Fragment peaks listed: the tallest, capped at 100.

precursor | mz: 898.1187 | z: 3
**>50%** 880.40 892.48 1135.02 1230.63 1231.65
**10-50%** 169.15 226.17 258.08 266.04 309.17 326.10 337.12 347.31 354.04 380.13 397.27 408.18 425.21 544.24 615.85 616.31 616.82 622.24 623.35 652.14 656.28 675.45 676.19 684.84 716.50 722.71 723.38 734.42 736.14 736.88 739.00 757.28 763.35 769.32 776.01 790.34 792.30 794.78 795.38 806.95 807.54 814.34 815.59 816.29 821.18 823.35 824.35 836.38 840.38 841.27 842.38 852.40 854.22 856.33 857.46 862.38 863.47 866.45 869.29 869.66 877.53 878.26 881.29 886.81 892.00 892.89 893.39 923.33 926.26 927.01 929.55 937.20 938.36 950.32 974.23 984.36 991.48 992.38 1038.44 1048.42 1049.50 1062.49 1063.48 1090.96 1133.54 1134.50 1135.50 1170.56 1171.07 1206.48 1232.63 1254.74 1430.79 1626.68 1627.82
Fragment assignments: {"347.31": "y3 +TVK", "675.45": "y6 +QTV", "790.34": "y7 +D", "877.53": "y8 +S", "991.48": "y9 +N", "1062.49": "y10 +A", "1133.54": "y11 +A", "1230.63": "y12 +P", "615.85": "y12²⁺", "1430.79": "y14 +EA", "814.34": "y16²⁺ +PV", "878.26": "y17²⁺ +K", "1090.96": "y21²⁺", "1135.02": "y22²⁺ +S", "1170.56": "y23²⁺ +A", "354.04": "b4", "425.21": "b5 +A", "841.27": "b9", "938.36": "b10 +P", "266.04": "b3-NH3", "337.12": "b4-NH3", "408.18": "b5-NH3", "823.35": "b9-H2O", "824.35": "b9-NH3", "1048.42": "b11-H2O", "806.95": "b17-H2O²⁺", "842.38": "b18-H2O²⁺", "326.10": "a4", "1038.44": "a11", "992.38": "y9 M+1", "1063.48": "y10 M+1", "1231.65": "y12 M+1"}
Rank 1: QGPAASAEEPKPVEAPAANSDQTVTVK
Probability: 99%
Alternatives: none close
Calculated mass: 2691.3352 Da | Explained intensity: 39% | Cleavages seen: 15 of 26 | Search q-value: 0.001 | Source protein: Brain acid soluble protein 1 (BASP1, P80723) | Location: 200-226 | Stretches of unproven order: Q1-A4, A7-E9, P12-V13, E14-A15, Q22-V24, T25-K27

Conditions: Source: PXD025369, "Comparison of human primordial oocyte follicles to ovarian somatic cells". The sample originates from Homo sapiens. The study asks how long-lived oocytes keep mitochondrial activity while avoiding reactive oxygen species, and whether early oocytes lack mitochondrial complex I. In this human dataset, primordial follicles and ovarian somatic cells from ovarian surgery tissue (pooled from two individuals) were compared by label-free proteomics. Experimental condition: clinical group: ovarian surgery patients. Enzymatic digestion was performed using trypsin. Fragment spectra were generated by HCD and measured on Orbitrap Eclipse. The fragment scans are low resolution (about ±0.5 m/z).